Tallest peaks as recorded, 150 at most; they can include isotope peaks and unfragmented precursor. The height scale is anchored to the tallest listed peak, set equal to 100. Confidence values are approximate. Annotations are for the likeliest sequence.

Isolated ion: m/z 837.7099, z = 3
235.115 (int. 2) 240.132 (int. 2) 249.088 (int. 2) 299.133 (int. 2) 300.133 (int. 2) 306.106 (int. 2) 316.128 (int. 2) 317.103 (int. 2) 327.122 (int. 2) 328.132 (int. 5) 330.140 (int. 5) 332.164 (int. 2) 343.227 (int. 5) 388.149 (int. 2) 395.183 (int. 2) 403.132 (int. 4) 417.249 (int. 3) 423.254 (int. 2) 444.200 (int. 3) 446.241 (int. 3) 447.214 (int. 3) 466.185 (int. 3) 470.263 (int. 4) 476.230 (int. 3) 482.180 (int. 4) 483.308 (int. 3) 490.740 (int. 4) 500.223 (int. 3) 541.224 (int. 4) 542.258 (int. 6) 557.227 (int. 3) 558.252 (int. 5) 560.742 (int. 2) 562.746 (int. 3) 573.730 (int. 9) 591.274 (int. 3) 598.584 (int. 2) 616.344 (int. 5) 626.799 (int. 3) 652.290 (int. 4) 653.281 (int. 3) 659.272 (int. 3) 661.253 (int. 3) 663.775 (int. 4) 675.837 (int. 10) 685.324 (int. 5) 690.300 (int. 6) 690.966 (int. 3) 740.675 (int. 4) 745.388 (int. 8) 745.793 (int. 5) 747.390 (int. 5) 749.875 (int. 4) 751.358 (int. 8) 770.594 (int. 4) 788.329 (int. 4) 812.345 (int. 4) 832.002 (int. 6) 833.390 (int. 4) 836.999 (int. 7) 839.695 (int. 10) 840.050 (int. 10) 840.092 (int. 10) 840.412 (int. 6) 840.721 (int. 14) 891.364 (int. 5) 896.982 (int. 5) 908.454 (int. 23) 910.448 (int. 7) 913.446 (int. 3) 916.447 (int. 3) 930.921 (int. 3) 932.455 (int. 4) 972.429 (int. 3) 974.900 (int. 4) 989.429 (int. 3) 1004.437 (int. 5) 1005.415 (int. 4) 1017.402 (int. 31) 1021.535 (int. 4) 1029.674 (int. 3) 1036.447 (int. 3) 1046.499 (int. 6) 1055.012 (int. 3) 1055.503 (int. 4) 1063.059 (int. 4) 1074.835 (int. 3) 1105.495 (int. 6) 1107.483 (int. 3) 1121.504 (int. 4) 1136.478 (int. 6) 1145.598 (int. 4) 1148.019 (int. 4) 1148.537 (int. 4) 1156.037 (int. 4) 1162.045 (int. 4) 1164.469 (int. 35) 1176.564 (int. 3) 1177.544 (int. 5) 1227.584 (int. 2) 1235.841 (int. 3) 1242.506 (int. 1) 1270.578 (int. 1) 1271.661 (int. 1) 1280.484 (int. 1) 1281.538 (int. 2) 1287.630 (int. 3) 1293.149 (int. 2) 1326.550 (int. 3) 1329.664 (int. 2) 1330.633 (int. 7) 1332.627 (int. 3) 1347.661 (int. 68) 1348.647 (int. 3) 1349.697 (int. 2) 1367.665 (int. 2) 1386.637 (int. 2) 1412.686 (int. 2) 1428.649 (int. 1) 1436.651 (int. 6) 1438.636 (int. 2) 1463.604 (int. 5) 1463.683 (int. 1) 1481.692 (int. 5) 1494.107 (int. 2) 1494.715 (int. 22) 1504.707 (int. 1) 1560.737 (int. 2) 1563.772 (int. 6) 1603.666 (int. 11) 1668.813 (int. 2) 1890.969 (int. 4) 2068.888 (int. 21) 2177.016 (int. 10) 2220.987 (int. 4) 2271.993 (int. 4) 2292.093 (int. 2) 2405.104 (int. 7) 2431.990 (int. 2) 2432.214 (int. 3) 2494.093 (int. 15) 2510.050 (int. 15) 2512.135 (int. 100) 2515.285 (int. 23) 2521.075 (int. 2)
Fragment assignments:
343.227	y3 +PVK
616.344	y5 +C[+57.0215]L
745.388	y6 +E
908.454	y7 +Y
1021.535	y8 +L
1347.661	y11 +PDN
1494.715	y12 +F
1017.402	b10
1164.469	b11 +F
745.793	b14^2+ +PDN
1603.666	b15 +L
1329.664	y11-H2O
1330.633	y11-NH3
573.730	b11-H2O^2+
1136.478	a11
Top hit: C[+57.0215]GDASRPN[+0.9840]SAFPDNLYEC[+57.0215]LPVK (prob. 0.35); alternatively another sequence or form (prob. 0.65)
Precursor neutral mass: 2510.108 Da

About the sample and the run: In terms of species, the sample is from Mus musculus. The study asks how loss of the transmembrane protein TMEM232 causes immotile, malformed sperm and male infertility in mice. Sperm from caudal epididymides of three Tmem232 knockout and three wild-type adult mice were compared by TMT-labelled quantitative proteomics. Recorded for this sample: material: sperm from caudal epididymis; time: 8 weeks old; multiplexed genotypes: Tmem232 knockout and wild type. The protease used was trypsin. The instrument used was timsTOF Pro. Charge deconvolution was applied to those fragments whose charge was readable.